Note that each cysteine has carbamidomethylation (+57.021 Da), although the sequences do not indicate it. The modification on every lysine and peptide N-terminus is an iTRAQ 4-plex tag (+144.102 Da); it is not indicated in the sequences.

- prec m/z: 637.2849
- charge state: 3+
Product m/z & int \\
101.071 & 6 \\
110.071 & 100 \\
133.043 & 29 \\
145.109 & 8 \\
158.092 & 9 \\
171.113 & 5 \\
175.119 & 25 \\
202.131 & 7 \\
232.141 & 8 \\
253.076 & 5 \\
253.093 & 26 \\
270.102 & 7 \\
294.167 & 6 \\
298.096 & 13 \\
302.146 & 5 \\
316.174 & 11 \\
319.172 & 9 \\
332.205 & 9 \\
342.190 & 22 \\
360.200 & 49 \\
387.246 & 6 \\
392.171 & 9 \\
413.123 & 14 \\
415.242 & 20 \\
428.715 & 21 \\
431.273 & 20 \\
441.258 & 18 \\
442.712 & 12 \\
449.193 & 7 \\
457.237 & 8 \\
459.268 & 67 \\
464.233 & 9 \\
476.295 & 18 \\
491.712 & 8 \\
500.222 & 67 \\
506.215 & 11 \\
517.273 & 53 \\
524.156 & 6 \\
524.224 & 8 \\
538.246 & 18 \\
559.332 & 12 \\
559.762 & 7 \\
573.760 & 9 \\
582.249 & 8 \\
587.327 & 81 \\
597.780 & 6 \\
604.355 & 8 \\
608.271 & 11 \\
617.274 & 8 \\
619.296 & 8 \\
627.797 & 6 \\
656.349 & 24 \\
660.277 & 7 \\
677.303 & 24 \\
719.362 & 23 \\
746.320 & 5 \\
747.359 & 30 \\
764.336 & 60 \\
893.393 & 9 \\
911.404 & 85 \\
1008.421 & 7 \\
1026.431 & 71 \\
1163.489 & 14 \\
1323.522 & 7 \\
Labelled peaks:
101.07: immonium Q
110.07: immonium H
133.04: immonium C(cam)
145.11: whole tag
158.09: y1-17
175.12: y1
202.13: b1
253.09: HD internal
270.10: CH-28 internal
298.10: CH internal
302.15: y3-17
319.17: y3
332.21: a3
342.19: b3-18
360.20: b3
413.12: CHD internal
431.27: a4
441.26: b4-18
442.71: b7(2+)
459.27: b4
491.71: b8-17(2+)
500.22: b8(2+)
517.27: y5
559.33: a5
573.76: b9(2+)
582.25: y10(2+)
587.33: b5
608.27: b10-18(2+)
617.27: b10(2+)
660.28: y6-17
677.30: y6
719.36: a6
746.32: y7-18
747.36: b6
764.34: y7
893.39: y8-18
911.40: y8
1008.42: y9-18
1026.43: y9
1163.49: y10
1323.52: y11
Assignment: GGTVQCHDFSCPTGSR
How sure: 99%
Modified residues: only the fixed ones | Monoisotopic mass: 1908.8329 Da | Precursor error: +0.0 ppm | Bond coverage: 12 of 15 | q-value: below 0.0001 | Measured neutral mass: 1908.833 Da | Residues the ladder does not order: G2-T3, P12-T13, G14-S15

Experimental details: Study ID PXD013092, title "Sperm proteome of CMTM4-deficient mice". Sample origin: Mus musculus. The sample: material: sperm; itraq mix: Cmtm4 knockout and wild type. enzyme=trypsin. Spectrometer: Q Exactive.